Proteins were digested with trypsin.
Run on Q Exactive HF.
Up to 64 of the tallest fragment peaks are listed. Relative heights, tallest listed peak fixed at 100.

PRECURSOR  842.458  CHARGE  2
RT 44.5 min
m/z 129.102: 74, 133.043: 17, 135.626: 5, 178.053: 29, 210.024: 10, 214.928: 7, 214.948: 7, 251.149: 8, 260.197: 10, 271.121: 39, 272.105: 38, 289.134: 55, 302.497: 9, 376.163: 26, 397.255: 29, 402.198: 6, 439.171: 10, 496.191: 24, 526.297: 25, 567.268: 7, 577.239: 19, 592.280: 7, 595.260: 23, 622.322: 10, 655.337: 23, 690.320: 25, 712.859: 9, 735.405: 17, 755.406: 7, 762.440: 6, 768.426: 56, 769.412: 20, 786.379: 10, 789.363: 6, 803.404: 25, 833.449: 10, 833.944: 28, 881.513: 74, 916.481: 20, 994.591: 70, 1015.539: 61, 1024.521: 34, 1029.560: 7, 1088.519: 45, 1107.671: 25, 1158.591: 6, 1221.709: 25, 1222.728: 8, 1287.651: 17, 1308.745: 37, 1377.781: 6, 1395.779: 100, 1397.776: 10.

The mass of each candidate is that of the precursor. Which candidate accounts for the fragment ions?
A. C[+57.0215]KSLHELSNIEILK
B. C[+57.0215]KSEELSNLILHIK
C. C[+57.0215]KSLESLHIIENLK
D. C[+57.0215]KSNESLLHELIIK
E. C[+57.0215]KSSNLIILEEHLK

Answer: E
Number of matched b and y ions: 8 for A, 10 for B, 8 for C, 8 for D and 22 for E.

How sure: confident, 99%
Labelled peaks:
y1-H2O 129.102
a1 133.043
int(HL) 251.149
y2 260.197
b2-H2O 271.121
b2-NH3 272.105
b2 289.134
b3 376.163
y3 397.255
int(SSNL) 402.198
y4 526.297
b5 577.239
y5 655.337
b6 690.320
b12++ 712.859
y13++ 762.440
y6 768.426
b13++ 769.412
b7-NH3 786.379
b7 803.404
p-H2O++ 833.449
p-NH3++ 833.944
y7 881.513
b8 916.481
y8 994.591
b9 1029.560
y9 1107.671
y10 1221.709
b11 1287.651
y11 1308.745
y12-H2O 1377.781
y12 1395.779